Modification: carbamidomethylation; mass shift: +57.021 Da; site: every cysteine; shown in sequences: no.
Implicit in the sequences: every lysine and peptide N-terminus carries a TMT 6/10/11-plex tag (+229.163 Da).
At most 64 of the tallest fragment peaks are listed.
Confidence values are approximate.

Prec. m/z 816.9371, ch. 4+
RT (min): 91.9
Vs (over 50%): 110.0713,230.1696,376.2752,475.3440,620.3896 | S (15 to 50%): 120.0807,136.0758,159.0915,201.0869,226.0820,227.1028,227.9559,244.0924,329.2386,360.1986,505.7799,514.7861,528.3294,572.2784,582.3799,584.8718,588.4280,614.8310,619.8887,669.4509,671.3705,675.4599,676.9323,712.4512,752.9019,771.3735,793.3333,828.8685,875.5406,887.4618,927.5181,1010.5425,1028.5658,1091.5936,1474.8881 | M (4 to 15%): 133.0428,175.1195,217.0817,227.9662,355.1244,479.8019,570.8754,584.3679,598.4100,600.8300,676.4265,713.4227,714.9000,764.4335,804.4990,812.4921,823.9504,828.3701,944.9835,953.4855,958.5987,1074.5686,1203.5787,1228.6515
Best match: VIGVAYDGSHIYWTNIQNEAESIVK [99%]
Modifications: only the fixed ones
Formula: C143[13C]8H232N34[15N]2O44
Precursor error: -1.2 ppm
Cleavages seen: 14 of 24
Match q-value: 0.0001
Measured neutral mass: 3263.719 Da
Residues whose order the peaks leave open: I2-V4, Y6-S9, W13-N15, I16-E19
Fragment ions: imm. H = 110.07, imm. Y = 136.08, imm. W = 159.09, int EA = 201.09, int ES = 217.08, int NE-H2O = 226.08, tag ion = 230.17, int NE = 244.09, b1 = 329.24, y1 = 376.28, y2 = 475.34, y3 = 588.43, b4 = 598.41, b10²⁺ = 614.83, b5 = 669.45, b11²⁺ = 671.37, y4 = 675.46, b12²⁺ = 752.90, y5 = 804.50, y6 = 875.54, b14-H2O²⁺ = 887.46, b15-NH3²⁺ = 944.98, b15²⁺ = 953.49, b9 = 1091.59, b10 = 1228.65

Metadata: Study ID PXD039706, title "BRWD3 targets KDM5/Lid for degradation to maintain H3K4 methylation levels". Derived from Drosophila melanogaster. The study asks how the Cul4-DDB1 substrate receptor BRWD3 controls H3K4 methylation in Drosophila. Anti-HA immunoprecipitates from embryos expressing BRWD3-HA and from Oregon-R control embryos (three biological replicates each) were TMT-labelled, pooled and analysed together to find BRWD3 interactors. Enzymatic digestion was performed using trypsin. MS/MS on Orbitrap Fusion, fragmentation by HCD.